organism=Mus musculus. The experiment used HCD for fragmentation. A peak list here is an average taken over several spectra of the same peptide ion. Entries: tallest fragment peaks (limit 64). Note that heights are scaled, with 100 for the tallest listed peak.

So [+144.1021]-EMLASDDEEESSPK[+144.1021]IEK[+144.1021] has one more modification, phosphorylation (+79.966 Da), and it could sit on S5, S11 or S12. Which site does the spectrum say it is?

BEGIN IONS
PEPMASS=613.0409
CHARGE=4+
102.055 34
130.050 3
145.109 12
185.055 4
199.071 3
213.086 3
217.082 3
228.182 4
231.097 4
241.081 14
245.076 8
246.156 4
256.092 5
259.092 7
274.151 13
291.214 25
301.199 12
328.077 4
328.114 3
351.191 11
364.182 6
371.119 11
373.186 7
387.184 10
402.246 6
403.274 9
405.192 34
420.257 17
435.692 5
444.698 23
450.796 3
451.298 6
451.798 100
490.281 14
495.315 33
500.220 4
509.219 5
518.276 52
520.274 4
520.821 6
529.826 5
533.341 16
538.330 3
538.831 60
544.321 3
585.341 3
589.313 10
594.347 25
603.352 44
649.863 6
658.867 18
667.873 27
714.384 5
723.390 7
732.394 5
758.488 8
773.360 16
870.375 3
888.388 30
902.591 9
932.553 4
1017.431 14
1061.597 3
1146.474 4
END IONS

A fit to y7^2 at 538.831, y8^2 at 603.352 and y9^2 at 667.873 is obtained with S5 and not with S11. Ion(s) y6^2 at 495.315, y7^2 at 538.831 and y8^2 at 603.352: match for S5, no match for S12. Modification site S5, peptide [+144.1021]-EMLAS[+79.9663]DDEEESSPK[+144.1021]IEK[+144.1021].

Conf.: 0.99
Peak assignments:
102.06	imm(E)
145.11	whole tag
199.07	ES-18 internal
217.08	ES internal
231.10	EE-28 internal
241.08	EE-18 internal
245.08	DE internal
246.16	a1
259.09	EE internal
274.15	b1
291.21	y1
387.18	b2-18
402.25	y2-18
403.27	y4^2
405.19	b2
420.26	y2
451.80	y5^2
490.28	a3
495.32	y6^2
518.28	b3
529.83	y7-18^2
533.34	y3
538.83	y7^2
544.32	SSPK[+144.1021] internal
589.31	b4
594.35	y8-18^2
603.35	y8^2
658.87	y9-18^2
667.87	y9^2
723.39	y10-18^2
732.39	y10^2
773.36	b6-98
888.39	b7-98
902.59	y5
1017.43	b8-98
1146.47	b9-98